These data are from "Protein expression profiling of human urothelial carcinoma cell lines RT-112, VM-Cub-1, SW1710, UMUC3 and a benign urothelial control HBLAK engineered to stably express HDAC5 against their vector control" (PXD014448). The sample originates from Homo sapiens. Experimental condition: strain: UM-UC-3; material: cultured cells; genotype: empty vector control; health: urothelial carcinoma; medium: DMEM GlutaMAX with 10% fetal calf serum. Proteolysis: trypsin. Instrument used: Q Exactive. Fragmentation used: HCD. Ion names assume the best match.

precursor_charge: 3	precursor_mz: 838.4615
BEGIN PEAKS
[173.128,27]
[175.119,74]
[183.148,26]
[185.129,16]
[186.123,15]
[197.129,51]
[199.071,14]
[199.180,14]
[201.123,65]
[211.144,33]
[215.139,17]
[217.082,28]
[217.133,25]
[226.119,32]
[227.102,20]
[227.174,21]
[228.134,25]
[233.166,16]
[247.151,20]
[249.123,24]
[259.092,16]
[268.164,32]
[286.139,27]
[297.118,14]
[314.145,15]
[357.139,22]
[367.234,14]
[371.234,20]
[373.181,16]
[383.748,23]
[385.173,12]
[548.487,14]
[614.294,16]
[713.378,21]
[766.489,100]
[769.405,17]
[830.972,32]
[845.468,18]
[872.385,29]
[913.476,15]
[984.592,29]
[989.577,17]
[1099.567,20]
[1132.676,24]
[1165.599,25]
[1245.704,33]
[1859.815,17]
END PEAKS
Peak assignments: {"y1": 175.119, "y3++": 186.123, "b3": 268.164, "int. QAN": 314.145, "y3": 371.234, "y6++": 383.748, "y6": 766.489, "y8": 984.592, "y10": 1245.704}
First choice: GLPFQANAQDIINFFAPLK[+57.0215]PVR 40%
Measured neutral mass: 2512.363 Da